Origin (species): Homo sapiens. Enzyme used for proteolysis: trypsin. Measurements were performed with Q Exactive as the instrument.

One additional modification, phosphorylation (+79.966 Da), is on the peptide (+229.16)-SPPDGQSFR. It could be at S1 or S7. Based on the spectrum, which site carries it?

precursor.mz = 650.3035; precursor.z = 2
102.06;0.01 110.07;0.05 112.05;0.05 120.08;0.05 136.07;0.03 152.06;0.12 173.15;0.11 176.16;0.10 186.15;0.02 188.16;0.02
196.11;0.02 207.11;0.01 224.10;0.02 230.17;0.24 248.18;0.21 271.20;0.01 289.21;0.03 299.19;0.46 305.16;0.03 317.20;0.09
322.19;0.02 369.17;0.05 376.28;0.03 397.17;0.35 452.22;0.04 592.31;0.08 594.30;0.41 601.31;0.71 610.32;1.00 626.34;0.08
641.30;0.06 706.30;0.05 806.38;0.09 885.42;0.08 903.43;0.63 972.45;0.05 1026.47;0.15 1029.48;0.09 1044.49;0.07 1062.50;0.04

ion(s): b1 at 397.17, y5 at 594.30 and y8 at 903.43 | fits: S1 | does not fit: S7. The peptide is (+229.16)-S(+79.97)PPDGQSFR, with the modification on S1.

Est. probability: 0.95
Fragment ions: 120.08: Imm-F | 230.17: tag ion | 305.16: y2-NH3 | 322.19: y2 | 369.17: a1 | 397.17: b1 | 452.22: y8^2+ | 594.30: y5 | 601.31: p-H3PO4^2+ | 641.30: p-H2O^2+ | 706.30: b4 | 806.38: y7 | 885.42: y8-H2O | 903.43: y8